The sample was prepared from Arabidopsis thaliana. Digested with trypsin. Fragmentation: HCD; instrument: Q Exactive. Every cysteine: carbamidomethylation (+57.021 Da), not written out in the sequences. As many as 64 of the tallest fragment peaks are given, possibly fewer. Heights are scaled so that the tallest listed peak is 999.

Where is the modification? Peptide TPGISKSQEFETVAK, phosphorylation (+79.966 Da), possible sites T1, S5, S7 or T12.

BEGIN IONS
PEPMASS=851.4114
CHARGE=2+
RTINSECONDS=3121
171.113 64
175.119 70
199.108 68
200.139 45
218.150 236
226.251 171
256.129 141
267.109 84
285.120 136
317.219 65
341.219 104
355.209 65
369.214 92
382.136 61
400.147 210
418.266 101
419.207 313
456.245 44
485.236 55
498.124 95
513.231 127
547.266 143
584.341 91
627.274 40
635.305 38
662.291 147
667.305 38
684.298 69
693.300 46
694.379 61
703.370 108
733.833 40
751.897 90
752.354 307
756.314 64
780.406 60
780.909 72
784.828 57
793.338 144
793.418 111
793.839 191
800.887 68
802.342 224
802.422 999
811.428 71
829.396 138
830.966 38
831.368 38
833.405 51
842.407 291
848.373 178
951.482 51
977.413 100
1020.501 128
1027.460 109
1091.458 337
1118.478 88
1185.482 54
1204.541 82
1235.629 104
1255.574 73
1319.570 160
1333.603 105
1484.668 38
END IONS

Putting the modification on S7 matches b5 at 456.245, b6 at 584.341 and y9 at 1118.478; putting it on S5 does not. Ion(s) y4 at 418.266, y6 at 694.379 and y8 at 951.482: match for S7, no match for T12. Ion(s) b3 at 256.129, y13(2+) at 752.354 and y11 at 1333.603: match for S7, no match for T1. TPGISKS[+79.9663]QEFETVAK, modified at S7.

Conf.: 0.99
Peak labels: parent-H3PO4(2+) = 802.422 | y13(2+) = 752.354 | parent-H2O(2+) = 842.407 | y2 = 218.150 | b3 = 256.129 | y9-H3PO4 = 1020.501 | y13-H3PO4(2+) = 703.370 | y11 = 1333.603 | y11-H3PO4 = 1235.629 | a4 = 341.219 | y4 = 418.266 | b4 = 369.214 | b6 = 584.341 | y14-H3PO4(2+) = 751.897 | y9 = 1118.478 | b12-H2O(2+) = 684.298 | b2 = 199.108 | y14(2+) = 800.887 | y3 = 317.219 | a2 = 171.113 | y6 = 694.379 | y8 = 951.482 | b12(2+) = 693.300 | y2-H2O = 200.139 | b5 = 456.245 | b13-H2O(2+) = 733.833 | b13 = 1484.668 | y11(2+) = 667.305